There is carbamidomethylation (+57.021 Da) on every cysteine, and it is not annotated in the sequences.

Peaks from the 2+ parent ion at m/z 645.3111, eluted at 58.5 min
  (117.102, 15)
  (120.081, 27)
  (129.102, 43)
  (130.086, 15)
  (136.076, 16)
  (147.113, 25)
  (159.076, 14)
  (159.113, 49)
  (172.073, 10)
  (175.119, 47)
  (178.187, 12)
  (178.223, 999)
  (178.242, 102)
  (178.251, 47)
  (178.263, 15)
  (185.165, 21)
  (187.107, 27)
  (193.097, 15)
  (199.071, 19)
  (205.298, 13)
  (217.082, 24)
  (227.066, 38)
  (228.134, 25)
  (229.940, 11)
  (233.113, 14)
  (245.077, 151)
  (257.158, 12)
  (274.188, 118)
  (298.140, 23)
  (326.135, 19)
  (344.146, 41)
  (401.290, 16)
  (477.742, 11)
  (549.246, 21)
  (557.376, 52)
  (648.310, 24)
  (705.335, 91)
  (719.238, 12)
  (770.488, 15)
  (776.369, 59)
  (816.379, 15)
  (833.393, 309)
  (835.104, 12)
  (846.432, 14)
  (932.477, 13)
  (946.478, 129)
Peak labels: 175.119 y1 | 274.188 y2 | 549.246 y4 | 648.310 y5 | 705.335 y6 | 776.369 y7 | 833.393 y8 | 946.478 y9 | 245.077 b2 | 344.146 b3 | 257.158 y2-NH3 | 227.066 b2-H2O | 326.135 b3-H2O | 217.082 a2 | 228.134 AGV internal
Top hit: EDVLGAGVCDVR
ID confidence: 99%
Modifications: only the fixed ones | Formula: C52H88N16O20S | Bond coverage: 9 of 11 | Order not fixed by the main ion series: E1-D2, C9-D10

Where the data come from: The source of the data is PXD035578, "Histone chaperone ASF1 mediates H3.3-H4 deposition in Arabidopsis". Origin (species): Arabidopsis thaliana. Recorded for this sample: strain: Col-0; method: IP-MS, 140 min gradient, Orbitrap. The protease here was trypsin. Ions fragmented via HCD.